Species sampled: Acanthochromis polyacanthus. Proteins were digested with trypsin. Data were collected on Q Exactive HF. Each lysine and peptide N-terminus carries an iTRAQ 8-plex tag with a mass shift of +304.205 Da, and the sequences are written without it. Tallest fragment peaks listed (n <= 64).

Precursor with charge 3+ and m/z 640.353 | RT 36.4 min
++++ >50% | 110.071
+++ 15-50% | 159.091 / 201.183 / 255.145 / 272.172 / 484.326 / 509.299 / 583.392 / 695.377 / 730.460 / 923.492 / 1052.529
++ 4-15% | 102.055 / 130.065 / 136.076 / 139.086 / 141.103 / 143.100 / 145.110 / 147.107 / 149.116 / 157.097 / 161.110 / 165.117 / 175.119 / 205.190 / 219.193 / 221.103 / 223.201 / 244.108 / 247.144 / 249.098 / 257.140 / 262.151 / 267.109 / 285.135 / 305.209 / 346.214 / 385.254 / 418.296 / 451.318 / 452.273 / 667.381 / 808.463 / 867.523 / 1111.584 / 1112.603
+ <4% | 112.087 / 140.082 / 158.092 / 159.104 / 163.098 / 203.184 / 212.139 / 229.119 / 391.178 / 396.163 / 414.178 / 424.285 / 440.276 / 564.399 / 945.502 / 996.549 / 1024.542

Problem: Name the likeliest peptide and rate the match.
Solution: FGWIDEHFVVIPR
Confidence: very high
Other possibilities: nothing close

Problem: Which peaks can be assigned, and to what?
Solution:
175.119,y1
272.172,y2
385.254,y3
484.326,y4
583.392,y5
730.460,y6
867.523,y7
996.549,y8
1111.584,y9
452.273,b1
509.299,b2
695.377,b3
808.463,b4
923.492,b5
1052.529,b6
158.092,y1-NH3
255.145,y2-NH3
424.285,a1
667.381,a3
1024.542,a6
229.119,int(ID)
244.108,int(GW)
247.144,int(FV)
249.098,int(EH-H2O)
257.140,int(HF-CO)
267.109,int(EH)
285.135,int(HF)
346.214,int(FVV)
396.163,int(EHF-H2O)
414.178,int(EHF)
102.055,immonium E
110.071,immonium H
112.087,immonium R-NH3
159.091,immonium W
305.209,tag ion

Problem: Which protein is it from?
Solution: Lymphatic vessel endothelial hyaluronan receptor 1 (A0A3Q1GNQ6), residues 92 to 104.

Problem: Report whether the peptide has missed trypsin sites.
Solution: Missed cleavages: none.

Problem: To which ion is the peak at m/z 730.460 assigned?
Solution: m/z 730.460 is assigned as y6, that is, the last 6 residues (FVVIPR), charge 1+.